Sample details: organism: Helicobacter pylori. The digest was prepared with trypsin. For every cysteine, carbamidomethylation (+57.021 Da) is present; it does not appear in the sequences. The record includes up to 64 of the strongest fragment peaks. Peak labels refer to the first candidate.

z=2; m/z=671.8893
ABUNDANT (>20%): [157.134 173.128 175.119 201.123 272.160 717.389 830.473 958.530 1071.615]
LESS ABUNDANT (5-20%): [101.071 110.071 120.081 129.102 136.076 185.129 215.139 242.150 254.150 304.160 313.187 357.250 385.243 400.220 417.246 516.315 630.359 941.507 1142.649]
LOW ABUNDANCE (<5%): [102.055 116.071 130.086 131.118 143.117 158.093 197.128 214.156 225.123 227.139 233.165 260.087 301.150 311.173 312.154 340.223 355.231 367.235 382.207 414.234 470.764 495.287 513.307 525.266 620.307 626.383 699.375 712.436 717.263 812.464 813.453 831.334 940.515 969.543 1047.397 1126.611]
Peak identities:
mz,ion
101.071,immonium Q
102.055,immonium E
157.134,int(LA-CO)
158.093,y1-NH3
173.128,a2
175.119,y1
185.129,int(LA)
201.123,b2
214.156,int(LQ-CO)
242.150,int(LQ)
254.150,b3-H2O
272.160,b3
301.150,int(SNV)
304.160,y2
313.187,int(ALQ)
355.231,int(LQL)
357.250,a4
367.235,b4-H2O
385.243,b4
400.220,y3-NH3
414.234,int(LSNV)
417.246,y3
470.764,y8-H2O++
495.287,b5-H2O
513.307,b5
516.315,y4
626.383,b6
630.359,y5
699.375,y6-H2O
717.389,y6
812.464,y7-H2O
813.453,y7-NH3
830.473,y7
940.515,y8-H2O
941.507,y8-NH3
958.530,y8
1071.615,y9
1142.649,y10
Best candidate: SLALQLSNVLER
Estimated confidence: 0.99
Error: +1.8 ppm
Matched intensity: 89%
Bond coverage: 10 of 11
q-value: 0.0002